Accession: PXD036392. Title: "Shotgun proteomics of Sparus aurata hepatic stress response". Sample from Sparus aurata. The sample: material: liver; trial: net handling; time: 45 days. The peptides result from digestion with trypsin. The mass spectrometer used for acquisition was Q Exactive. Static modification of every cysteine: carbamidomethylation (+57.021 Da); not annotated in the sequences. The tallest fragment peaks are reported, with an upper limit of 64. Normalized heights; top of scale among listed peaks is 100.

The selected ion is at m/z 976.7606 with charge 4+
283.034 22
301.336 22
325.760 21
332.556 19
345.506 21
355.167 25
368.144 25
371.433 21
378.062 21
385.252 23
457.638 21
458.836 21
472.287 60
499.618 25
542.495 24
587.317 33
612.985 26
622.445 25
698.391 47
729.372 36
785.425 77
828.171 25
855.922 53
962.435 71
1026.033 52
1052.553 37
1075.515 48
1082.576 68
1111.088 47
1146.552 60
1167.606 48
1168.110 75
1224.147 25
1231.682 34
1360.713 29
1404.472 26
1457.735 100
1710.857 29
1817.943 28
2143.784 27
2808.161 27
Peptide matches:
#1 LLIVTDPRADHQPLTEASYVNIPTIALCNTDSPLR [90%]
Modified residues: only the fixed ones
Calculated monoisotopic mass: 3903.0200 Da
Precursor error: -1.7 ppm
Explained intensity: 40%
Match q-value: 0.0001
Protein's organism: Sparus aurata
Stretches of unproven order: L1-H11, Q12-N21, P23-I25, C28-T30, P33-R35
Annotation:
385.252: y3
472.287: y4
587.317: y5
962.435: y8
1075.515: y9
1146.552: y10
1457.735: y13
729.372: y13(2+)
1231.682: b11
1167.606: b21(2+)
1224.147: b22(2+)
1168.110: b21(2+)+i